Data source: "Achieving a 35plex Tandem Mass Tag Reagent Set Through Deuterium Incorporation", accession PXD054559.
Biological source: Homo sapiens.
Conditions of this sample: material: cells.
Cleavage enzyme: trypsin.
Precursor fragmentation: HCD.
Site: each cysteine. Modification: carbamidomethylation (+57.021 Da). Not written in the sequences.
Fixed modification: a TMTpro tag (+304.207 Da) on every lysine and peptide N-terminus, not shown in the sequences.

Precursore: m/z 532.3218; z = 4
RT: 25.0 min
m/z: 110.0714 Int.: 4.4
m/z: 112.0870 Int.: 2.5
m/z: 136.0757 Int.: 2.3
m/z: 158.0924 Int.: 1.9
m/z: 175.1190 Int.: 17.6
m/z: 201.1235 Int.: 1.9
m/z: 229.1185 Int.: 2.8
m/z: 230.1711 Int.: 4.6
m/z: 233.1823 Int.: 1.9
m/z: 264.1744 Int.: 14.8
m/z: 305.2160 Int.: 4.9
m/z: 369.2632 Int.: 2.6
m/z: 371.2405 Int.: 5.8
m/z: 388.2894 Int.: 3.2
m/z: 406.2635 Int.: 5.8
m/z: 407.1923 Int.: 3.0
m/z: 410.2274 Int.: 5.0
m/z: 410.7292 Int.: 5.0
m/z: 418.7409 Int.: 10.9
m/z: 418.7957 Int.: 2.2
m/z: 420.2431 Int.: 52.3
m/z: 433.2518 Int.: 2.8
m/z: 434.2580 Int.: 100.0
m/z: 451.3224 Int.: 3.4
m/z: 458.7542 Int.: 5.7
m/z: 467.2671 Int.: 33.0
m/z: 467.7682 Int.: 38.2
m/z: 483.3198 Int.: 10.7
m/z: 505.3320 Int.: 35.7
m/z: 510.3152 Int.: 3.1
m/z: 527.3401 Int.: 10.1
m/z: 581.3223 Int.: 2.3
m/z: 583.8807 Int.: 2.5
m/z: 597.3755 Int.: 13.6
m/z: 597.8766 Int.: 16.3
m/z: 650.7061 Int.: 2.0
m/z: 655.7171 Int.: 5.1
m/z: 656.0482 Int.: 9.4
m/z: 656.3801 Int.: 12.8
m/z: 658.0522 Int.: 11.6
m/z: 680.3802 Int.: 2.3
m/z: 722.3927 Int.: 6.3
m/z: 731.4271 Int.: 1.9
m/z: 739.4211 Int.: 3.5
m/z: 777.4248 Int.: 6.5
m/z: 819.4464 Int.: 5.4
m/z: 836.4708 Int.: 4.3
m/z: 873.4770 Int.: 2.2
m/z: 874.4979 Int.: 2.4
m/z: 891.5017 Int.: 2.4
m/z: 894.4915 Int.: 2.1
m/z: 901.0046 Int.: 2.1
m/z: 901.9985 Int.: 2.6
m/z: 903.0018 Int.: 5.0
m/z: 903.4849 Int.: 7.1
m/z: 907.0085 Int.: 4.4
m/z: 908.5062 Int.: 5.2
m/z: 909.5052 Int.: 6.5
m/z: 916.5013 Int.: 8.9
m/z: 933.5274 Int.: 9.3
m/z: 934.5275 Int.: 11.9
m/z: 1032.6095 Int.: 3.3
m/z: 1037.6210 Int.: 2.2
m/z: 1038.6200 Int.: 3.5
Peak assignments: {"175.1190": "y1", "371.2405": "y3", "527.3401": "y4", "264.1744": "y4^2+", "739.4211": "y6", "836.4708": "y7", "418.7409": "y7^2+", "933.5274": "y8", "467.2671": "y8^2+", "581.3223": "y10^2+", "369.2632": "b1^2+", "418.7957": "b2^2+", "483.3198": "b3^2+", "597.3755": "b5^2+", "158.0924": "y1-NH3", "510.3152": "y4-NH3", "722.3927": "y6-NH3", "819.4464": "y7-NH3", "410.2274": "y7-NH3^2+", "916.5013": "y8-NH3", "458.7542": "y8-NH3^2+", "407.1923": "internal PPPD", "112.0870": "imm(R-NH3)", "305.2160": "intact tag", "410.7292": "y7-NH3^2+ iso1", "467.7682": "y8^2+ iso1", "597.8766": "b5^2+ iso1"}
Candidates:
#1 KVEVEPPPDRPVR (confident)
Mods: only the fixed ones; Chemical formula: C83[13C]14H162N22[15N]4O26; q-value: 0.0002; Protein match: Bromodomain-containing protein 9 (BRD9, Q9H8M2); Position in protein: 115-127; Taxon: Homo sapiens; Residues the ladder does not order: V4-E5, P8-D9, P11-V12